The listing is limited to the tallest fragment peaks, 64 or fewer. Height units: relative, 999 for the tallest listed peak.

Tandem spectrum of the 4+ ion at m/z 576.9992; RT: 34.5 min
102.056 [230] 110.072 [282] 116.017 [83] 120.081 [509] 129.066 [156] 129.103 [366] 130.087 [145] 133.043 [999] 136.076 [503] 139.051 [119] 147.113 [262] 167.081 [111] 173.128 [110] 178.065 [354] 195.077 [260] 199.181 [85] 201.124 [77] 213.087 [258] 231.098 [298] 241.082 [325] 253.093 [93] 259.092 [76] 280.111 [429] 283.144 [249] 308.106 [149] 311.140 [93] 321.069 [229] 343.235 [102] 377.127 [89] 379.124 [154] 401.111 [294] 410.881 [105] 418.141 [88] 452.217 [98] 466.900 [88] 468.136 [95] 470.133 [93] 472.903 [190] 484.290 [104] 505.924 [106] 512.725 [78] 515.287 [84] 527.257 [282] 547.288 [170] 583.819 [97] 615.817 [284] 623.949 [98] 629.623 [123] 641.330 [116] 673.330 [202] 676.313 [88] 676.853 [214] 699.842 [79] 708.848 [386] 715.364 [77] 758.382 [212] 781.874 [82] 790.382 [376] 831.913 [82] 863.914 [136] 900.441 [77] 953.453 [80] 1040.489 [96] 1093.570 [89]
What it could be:
1. EEC[Carbamidomethyl]C[Carbamidomethyl]FYADHTGLVRDSM[Oxidation]AK (prob. 99%)
Elemental formula: C95H145N27O34S3
Precursor error: +2.9 ppm
Intensity explained: 76%
Precursor neutral mass: 2303.968 Da
Stretches of unproven order: T10-D15, S16-A18
Annotated peaks: 102.056 is a1 | 110.072 is immonium H | 120.081 is immonium F | 129.103 is y1-18 | 130.087 is y1-17 | 133.043 is immonium C(cam) | 136.076 is immonium Y | 147.113 is y1 | 201.124 is y2-17 | 231.098 is a2 | 241.082 is b2-18 | 253.093 is internal-DH | 259.092 is b2 | 280.111 is internal-C[Carbamidomethyl]F-28 | 283.144 is internal-FY-28 | 308.106 is internal-C[Carbamidomethyl]F | 311.140 is internal-FY | 321.069 is internal-C[Carbamidomethyl]C[Carbamidomethyl] | 401.111 is b3-18 | 410.881 is y11^3 | 452.217 is y4 | 468.136 is internal-C[Carbamidomethyl]C[Carbamidomethyl]F | 472.903 is y13^3 | 484.290 is internal-LVRD | 515.287 is y10-64^2 | 527.257 is y14^3 | 547.288 is y10^2 | 583.819 is y11-64^2 | 615.817 is y11^2 | 629.623 is y16^3 | 641.330 is y12-64^2 | 673.330 is y12^2 | 676.853 is y13-64^2 | 699.842 is y13-18^2 | 708.848 is y13^2 | 758.382 is y14-64^2 | 781.874 is y14-17^2 | 790.382 is y14^2 | 831.913 is y15-64^2 | 863.914 is y15^2 | 1093.570 is y10

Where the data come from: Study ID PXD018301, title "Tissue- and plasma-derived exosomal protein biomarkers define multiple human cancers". Organisms in this study: Homo sapiens and Mus musculus. The study profiles the proteome of exosomes and exomeres from cancer cell lines, tissue explants, plasma and other bodily fluids to find pan-exosome markers and cancer-specific exosomal protein biomarkers. The sample: strain: AsPC-1 (pancreatic cancer cell line); material: exosomes from cell culture supernatant; extract: sequential ultracentrifugation, tryptic digest. The digesting enzyme was trypsin. The technique used to fragment the peptides was HCD.